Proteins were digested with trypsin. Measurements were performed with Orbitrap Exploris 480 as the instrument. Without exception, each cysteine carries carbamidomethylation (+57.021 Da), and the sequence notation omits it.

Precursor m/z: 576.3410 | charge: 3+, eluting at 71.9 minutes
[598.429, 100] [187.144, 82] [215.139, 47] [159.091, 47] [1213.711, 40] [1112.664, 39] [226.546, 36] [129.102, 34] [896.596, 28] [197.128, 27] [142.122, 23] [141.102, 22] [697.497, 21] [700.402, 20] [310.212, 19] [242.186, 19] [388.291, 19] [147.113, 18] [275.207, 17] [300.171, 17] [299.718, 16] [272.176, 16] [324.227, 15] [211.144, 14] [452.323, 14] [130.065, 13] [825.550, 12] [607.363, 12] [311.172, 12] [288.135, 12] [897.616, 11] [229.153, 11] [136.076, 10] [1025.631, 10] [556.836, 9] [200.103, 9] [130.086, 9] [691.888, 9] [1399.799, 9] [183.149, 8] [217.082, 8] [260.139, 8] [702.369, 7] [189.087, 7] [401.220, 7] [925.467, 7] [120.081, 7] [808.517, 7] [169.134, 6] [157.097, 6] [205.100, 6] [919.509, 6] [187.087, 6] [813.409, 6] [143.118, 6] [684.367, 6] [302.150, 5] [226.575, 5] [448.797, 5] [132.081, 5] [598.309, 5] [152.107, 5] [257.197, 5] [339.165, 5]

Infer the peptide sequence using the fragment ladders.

For precursor m/z 576.3410 and charge 3+: neutral mass 1726.001 Da.

y series, C-terminal residue first, counted from water plus a proton (19.018):
y1 147.113: +128.095 = K
y2 275.207: +128.094 = K
y3 388.291: +113.084 = L/I
y5 598.429: +210.138 = perhaps L/I + P (order unknown)
y6 697.497: +99.068 = V
y7 825.550: +128.053 = Q
y8 896.596: +71.046 = A
y9 1025.631: +129.035 = E
y10 1112.664: +87.033 = S
y11 1213.711: +101.047 = T
y12 1399.799: +186.088 = W
From the last y ion up to MH+: 327.21 = an unresolved gap

Sequence with mass gaps: {327.21}WTSEAQV{210.138}LKK. Mass does not tell L from I, so L stands for either.

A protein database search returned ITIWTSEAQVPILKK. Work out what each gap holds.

327.21 Da is ITI, whose residues add up to 327.216.
210.138 Da is PI, whose residues add up to 210.137.
Calculated mass 1726.003 Da; observed 1726.001 Da.

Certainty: 99%
What each peak is:
129.102	y1-H2O
130.086	y1-NH3
147.113	y1
159.091	immonium W
183.149	int. PI-CO
187.144	a2
189.087	int. TS
197.128	b2-H2O
200.103	int. AQ
211.144	int. PI
215.139	b2
217.082	int. SE
242.186	int. LK
257.197	y2-H2O
260.139	int. WT-CO
272.176	int. IW-CO
275.207	y2
288.135	int. WT
299.718	y5++
300.171	int. IW
310.212	b3-H2O
324.227	int. PIL
388.291	y3
401.220	int. TIW
448.797	y8++
452.323	int. PILK
556.836	y10++
598.429	y5
607.363	y11++
684.367	b6-H2O
691.888	y12-NH3++
697.497	y6
700.402	y12++
808.517	y7-NH3
813.409	b7-H2O
825.550	y7
896.596	y8
1025.631	y9
1112.664	y10
1213.711	y11
1399.799	y12